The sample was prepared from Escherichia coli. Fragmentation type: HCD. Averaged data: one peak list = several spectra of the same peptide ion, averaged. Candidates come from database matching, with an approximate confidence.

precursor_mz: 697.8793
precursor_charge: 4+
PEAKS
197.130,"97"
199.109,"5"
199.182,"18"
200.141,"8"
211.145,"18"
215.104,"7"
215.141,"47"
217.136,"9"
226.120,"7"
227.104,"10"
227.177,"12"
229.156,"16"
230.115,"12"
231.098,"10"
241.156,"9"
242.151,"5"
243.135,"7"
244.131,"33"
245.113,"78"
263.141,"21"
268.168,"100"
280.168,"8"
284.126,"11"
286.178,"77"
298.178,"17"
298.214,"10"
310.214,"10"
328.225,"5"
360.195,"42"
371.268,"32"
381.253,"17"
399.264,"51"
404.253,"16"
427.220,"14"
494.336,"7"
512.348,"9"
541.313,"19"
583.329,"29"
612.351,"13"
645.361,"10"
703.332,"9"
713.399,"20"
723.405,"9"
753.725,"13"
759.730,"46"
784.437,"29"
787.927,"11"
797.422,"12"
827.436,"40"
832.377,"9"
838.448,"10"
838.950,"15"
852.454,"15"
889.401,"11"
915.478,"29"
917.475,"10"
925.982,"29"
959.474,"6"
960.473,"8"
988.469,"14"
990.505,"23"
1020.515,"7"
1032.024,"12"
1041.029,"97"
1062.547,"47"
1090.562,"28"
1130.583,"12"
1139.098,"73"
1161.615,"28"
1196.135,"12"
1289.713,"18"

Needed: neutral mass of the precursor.
Result 2787.488 Da; calc: (m/z − 1.00728) × 4.

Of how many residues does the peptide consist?
It contains 26 residues.

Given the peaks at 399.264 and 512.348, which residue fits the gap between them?
The observed gap, 113.084, agrees with the residue mass of leucine or isoleucine (L/I), 113.084.

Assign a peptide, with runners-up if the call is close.
ITAILPVTEFEEGVKVFMATAHGTVK, probability 0.99

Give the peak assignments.
b3-H2O (268.168), b2-H2O (197.130), y19^2+ (1041.029), b3 (286.178), y21^2+ (1139.098), b4 (399.264), y10 (1062.547), b2 (215.141), y21^3+ (759.730), int ATA (244.131), a4 (371.268), y8 (784.437), y17^2+ (925.982), y9 (915.478), y11 (1161.615), y20^2+ (1090.562), y18^2+ (990.505), y7 (713.399), y5 (541.313), y12 (1289.713), int LP (211.145), int IL-CO (199.182), b4-H2O (381.253), int PVT (298.178), y2-NH3 (229.156), y4 (404.253), y16^2+ (852.454), int PVTE (427.220), y6 (612.351), y19-H2O^2+ (1032.024), int IL (227.177), y22^3+ (797.422), y21-NH3^2+ (1130.583), y15^2+ (787.927), y17-NH3^2+ (917.475), int TE (231.098), int LPV (310.214), int AIL (298.214), y12^2+ (645.361), y14^2+ (723.405), b5 (512.348), int PVTEFE (703.332), int PVT-H2O (280.168), b5-H2O (494.336), int ATA-H2O (226.120)

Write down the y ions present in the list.
y4, y5, y6, y7, y8, y9, y10, y11, y12, y14, y15, y16, y17, y18, y19, y20, y21 and y22.

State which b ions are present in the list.
b2, b3, b4 and b5.

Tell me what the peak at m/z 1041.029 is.
The annotation at m/z 1041.029 is y19^2+, which stands for the last 19 residues (TEFEEGVKVFMATAHGTVK), charge 2+.